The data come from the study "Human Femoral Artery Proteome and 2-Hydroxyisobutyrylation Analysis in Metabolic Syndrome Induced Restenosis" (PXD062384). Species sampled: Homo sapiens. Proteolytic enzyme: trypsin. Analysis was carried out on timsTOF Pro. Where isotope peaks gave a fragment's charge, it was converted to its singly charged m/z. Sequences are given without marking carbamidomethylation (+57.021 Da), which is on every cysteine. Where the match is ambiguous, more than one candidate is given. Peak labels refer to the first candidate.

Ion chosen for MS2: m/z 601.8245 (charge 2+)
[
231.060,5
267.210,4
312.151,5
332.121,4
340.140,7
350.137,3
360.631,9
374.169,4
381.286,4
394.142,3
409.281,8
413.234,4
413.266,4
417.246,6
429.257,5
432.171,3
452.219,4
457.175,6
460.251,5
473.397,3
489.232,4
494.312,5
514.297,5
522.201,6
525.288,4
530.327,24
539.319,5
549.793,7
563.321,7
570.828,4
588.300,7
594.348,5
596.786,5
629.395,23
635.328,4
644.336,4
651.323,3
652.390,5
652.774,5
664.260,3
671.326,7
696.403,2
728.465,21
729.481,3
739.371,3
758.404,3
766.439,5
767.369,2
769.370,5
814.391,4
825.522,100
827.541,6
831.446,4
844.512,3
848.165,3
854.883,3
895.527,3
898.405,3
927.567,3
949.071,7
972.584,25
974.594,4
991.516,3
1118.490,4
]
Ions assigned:
ion	m/z
y4	417.246
y5	530.327
y6	629.395
y7	728.465
y8	825.522
y8++	413.266
y9	972.584
b2	231.060
b4-H2O	457.175
a3	350.137
int(PVVL)	409.281
Assignment: DDFPVVLVGNK, probability 99%
Modifications: none; Elemental formula: C55H87N13O17; Monoisotopic mass: 1201.6343 Da; Intensity explained: 49%; Bond coverage: 6 of 10; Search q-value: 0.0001; Taxon: Homo sapiens; Order taken from the database: V8-K11